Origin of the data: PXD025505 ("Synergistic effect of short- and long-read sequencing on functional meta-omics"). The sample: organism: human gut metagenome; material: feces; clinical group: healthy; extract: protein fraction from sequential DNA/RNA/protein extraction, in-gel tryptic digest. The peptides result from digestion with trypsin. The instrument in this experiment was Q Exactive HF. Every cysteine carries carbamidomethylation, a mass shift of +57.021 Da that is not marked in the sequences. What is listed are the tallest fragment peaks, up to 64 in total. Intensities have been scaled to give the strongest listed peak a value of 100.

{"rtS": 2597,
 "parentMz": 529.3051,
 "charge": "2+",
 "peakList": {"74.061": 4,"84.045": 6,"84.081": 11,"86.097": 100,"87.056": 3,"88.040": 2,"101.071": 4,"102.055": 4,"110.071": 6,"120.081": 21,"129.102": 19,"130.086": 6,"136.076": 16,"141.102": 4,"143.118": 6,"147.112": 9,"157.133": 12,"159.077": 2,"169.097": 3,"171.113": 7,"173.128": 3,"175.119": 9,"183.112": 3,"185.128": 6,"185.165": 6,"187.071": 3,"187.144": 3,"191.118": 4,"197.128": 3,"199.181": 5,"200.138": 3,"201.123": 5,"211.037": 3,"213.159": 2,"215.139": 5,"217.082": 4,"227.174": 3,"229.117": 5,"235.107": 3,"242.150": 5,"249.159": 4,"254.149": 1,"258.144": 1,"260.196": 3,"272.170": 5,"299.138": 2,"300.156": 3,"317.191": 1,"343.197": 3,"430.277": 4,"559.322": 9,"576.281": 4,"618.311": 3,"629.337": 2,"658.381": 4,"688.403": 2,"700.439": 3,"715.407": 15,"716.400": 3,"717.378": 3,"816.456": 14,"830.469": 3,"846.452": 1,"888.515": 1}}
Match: AGITGVEIAAR 99%
Chemical formula: C45H80N14O15 | Precursor error: +2.7 ppm | Share of listed intensity explained: 44% | Cleavages seen: 7 of 10 | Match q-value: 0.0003 | Observed mass: 1056.596 Da | Stretches of unproven order: A1-I3
Labelled peaks: 74.061 [Imm-T], 84.045 [Imm-E-18], 86.097 [Imm-L/I], 101.071 [a2], 102.055 [Imm-E], 175.119 [y1], 242.150 [b3], 258.144 [int(TGV)], 317.191 [y3], 343.197 [b4], 430.277 [y4], 559.322 [y5], 658.381 [y6], 715.407 [y7], 816.456 [y8]